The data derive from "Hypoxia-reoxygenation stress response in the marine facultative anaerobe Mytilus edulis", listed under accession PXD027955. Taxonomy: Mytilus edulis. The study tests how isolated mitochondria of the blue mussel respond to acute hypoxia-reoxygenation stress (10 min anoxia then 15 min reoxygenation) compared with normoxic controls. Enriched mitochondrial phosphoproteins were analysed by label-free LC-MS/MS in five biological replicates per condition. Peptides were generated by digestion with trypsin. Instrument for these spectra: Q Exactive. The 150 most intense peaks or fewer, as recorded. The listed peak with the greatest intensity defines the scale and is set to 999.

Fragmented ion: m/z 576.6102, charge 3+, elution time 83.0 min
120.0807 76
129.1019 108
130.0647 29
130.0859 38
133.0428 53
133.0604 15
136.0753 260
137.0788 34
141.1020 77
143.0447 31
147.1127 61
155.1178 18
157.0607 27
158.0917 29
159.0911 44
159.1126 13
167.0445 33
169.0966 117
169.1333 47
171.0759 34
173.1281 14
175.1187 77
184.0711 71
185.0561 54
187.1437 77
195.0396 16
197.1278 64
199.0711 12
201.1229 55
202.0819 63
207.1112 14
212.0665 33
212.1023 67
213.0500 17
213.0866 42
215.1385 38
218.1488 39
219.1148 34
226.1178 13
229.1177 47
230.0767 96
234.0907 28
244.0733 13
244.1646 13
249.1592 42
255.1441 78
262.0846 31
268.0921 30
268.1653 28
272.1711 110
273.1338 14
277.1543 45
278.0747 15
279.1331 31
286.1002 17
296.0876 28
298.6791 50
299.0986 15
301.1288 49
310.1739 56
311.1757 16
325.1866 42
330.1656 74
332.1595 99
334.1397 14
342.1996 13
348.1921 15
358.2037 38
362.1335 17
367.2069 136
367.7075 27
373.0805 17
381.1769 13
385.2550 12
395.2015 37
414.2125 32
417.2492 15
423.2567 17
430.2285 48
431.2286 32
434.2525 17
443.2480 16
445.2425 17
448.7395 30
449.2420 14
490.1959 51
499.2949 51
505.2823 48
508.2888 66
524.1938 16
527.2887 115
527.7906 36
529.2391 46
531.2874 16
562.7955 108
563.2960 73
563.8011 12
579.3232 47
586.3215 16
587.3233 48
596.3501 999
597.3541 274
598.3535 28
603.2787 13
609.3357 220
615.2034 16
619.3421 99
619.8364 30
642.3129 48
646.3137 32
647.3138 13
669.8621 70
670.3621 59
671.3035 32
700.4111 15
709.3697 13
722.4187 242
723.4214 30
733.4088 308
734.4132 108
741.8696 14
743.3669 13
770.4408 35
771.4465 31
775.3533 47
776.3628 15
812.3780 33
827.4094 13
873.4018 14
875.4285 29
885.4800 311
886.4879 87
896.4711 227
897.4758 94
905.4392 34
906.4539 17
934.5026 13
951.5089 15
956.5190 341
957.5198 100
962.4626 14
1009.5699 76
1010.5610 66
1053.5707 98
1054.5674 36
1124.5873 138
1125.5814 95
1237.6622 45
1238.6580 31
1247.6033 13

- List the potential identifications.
    NDC[Carbamidomethyl]TLDLYHPNIPR, 99%

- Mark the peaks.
  133.0428  imm C(cam)
136.0753  imm Y
137.0788  imm Y isotope
158.0917  y_1-NH3
175.1187  y_1
187.1437  internal TL-CO
197.1278  internal TL-H2O
201.1229  internal LD-CO
202.0819  a_2
212.0665  b_2-H2O
212.1023  internal PN
213.0500  b_2-NH3
215.1385  internal TL
229.1177  internal LD
230.0767  b_2
234.0907  internal C[Carbamidomethyl]T-CO
244.0733  internal C[Carbamidomethyl]T-H2O
249.1592  internal LY-CO
255.1441  y_2-NH3
262.0846  internal C[Carbamidomethyl]T
272.1711  y_2
273.1338  internal YH-CO
277.1543  internal LY
298.6791  y_5^2+
301.1288  internal YH
325.1866  internal PNI
330.1656  internal TLD
342.1996  internal LDL
367.2069  y_6^2+
367.7075  y_6^2+ isotope
373.0805  b_3-NH3
385.2550  y_3
414.2125  internal LYH
443.2480  internal TLDL
448.7395  y_7^2+
449.2420  y_7^2+ isotope
490.1959  internal DC[Carbamidomethyl]TL
499.2949  y_4
505.2823  y_8^2+
529.2391  internal DLYH
562.7955  y_9^2+
563.2960  y_9^2+ isotope
563.8011  y_9^2+ 2nd isotope
579.3232  y_5-NH3
596.3501  y_5
597.3541  y_5 isotope
598.3535  y_5 2nd isotope
619.3421  y_10^2+
669.8621  y_11^2+
670.3621  y_11^2+ isotope
733.4088  y_6
734.4132  y_6 isotope
896.4711  y_7
897.4758  y_7 isotope
1124.5873  y_9
1125.5814  y_9 isotope
1237.6622  y_10
1238.6580  y_10 isotope